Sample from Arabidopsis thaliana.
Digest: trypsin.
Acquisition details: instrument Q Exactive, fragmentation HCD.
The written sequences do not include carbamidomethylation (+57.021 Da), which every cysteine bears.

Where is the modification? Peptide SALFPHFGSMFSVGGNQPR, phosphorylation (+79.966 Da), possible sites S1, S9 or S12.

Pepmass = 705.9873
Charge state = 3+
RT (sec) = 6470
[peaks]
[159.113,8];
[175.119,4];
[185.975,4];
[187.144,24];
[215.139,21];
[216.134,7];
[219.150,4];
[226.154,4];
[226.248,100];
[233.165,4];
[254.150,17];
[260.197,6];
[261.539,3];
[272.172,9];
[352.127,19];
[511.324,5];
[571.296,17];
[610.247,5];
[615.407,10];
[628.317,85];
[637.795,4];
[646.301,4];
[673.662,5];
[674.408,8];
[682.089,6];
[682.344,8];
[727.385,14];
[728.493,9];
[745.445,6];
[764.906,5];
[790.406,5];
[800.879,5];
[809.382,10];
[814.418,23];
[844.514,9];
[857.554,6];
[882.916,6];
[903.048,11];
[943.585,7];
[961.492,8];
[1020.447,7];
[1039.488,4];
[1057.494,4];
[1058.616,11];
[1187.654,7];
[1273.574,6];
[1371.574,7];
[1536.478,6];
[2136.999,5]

The modification sits at S1, so the peptide is S[+79.9663]ALFPHFGSMFSVGGNQPR. Modification at S1 explains b3 at 352.127, y15^2 at 809.382 and y16^2 at 882.916; modification at S9 does not. A modification at S1 accounts for b3 at 352.127, y15^2 at 809.382 and y8 at 814.418, whereas one at S12 does not.

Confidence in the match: very high, 99%
Fragment assignments:
| m/z | ion |
|---|---|
| 175.119 | y1 |
| 254.150 | b3-H3PO4 |
| 272.172 | y2 |
| 352.127 | b3 |
| 571.296 | y5 |
| 628.317 | y6 |
| 646.301 | b12-H3PO4^2 |
| 727.385 | y7 |
| 809.382 | y15^2 |
| 814.418 | y8 |
| 882.916 | y16^2 |
| 961.492 | y9 |
| 1057.494 | b10-H3PO4 |